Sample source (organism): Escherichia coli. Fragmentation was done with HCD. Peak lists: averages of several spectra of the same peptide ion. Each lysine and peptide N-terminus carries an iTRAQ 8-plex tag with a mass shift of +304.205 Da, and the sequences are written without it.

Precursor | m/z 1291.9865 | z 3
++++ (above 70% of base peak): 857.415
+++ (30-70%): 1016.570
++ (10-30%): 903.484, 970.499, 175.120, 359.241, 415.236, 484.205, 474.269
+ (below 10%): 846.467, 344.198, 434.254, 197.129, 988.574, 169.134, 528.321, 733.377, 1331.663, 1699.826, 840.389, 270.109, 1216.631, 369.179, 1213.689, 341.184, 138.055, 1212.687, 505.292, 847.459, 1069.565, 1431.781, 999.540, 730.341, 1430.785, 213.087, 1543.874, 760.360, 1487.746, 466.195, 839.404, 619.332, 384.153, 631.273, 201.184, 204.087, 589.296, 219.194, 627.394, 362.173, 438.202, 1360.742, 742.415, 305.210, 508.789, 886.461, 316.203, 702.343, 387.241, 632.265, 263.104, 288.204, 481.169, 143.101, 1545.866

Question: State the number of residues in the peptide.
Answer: Peptide length = 34 residues.

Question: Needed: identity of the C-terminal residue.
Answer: Arginine (R)

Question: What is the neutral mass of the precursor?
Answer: First m/z − 1.00728, then × 3: 3872.938 Da.

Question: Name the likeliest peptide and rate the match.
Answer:
* EANNLGIPVFAIVDTNSDPDGVDFVIPGNDDAIR | 99%

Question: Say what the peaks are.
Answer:
int PV-28 169.134
y1 175.120
int PV 197.129
int DP 213.087
int DF 263.104
int PDG 270.109
y2 288.204
cleaved tag 305.210
int PVF 344.198
y3 359.241
int VDF 362.173
int PDGV 369.179
int PGND 384.153
int PVFA 415.236
b1 434.254
y4 474.269
int PDGVD 484.205
b2 505.292
int PVFAI 528.321
y5 589.296
b3 619.332
int PVFAIV 627.394
int PDGVDF 631.273
int PDGVDF 13C 632.265
b4 733.377
y7 760.360
y8-18 839.404
y8-17 840.389
b5 846.467
b5 13C 847.459
y8 857.415
b6-17 886.461
b6 903.484
y9 970.499
a7 988.574
b7-17 999.540
b7 1016.570
y10 1069.565
b9 1212.687
b9 13C 1213.689
y11 1216.631
y12 1331.663
b11 1430.785
b11 13C 1431.781
y14 1487.746
b12 1543.874
y16 1699.826